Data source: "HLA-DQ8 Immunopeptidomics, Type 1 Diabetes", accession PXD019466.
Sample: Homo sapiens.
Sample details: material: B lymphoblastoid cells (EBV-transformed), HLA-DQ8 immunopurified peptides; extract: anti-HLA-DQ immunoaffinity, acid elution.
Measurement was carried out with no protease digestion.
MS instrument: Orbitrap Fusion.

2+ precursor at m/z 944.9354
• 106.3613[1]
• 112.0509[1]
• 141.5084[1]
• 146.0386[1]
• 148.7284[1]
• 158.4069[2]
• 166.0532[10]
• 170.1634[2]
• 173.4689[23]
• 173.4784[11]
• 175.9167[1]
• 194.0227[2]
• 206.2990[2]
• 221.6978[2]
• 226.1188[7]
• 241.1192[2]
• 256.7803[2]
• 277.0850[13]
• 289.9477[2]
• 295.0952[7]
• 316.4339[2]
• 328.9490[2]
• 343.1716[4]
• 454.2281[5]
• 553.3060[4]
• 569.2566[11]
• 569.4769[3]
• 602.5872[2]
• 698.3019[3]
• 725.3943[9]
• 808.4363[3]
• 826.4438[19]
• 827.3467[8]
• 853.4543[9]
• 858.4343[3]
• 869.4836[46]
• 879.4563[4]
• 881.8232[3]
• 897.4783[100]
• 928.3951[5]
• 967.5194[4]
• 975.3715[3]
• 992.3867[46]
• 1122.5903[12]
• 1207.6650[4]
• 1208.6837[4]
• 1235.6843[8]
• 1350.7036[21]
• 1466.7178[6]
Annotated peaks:
- y1, 166.0532
- int(PQ), 226.1188
- y2-H2O, 277.0850
- y2, 295.0952
- b3, 343.1716
- int(PQLD), 454.2281
- b5, 553.3060
- int(PQLDD), 569.2566
- int(PQLDDE), 698.3019
- b7, 725.3943
- b8-H2O, 808.4363
- b8, 826.4438
- a9, 869.4836
- b9, 897.4783
- y8-CH4SO, 928.3951
- y8-NH3, 975.3715
- y8, 992.3867
- b11, 1122.5903
- b12, 1235.6843
- b13, 1350.7036
Top hit: DRAPLTATAPQLDDEEM(ox)
Reliability: almost certain, 99%
Molecular formula: C77H125N21O32S
Share of listed intensity explained: 76%
Protein match: Marginal zone B- and B1-cell-specific protein (MZB1, Q8WU39)
Location: 23-39
Taxon: Homo sapiens
Neutral mass: 1887.856 Da
Stretches of unproven order: D1-A3, P4-L5, T6-A7, P10-Q11, D14-E15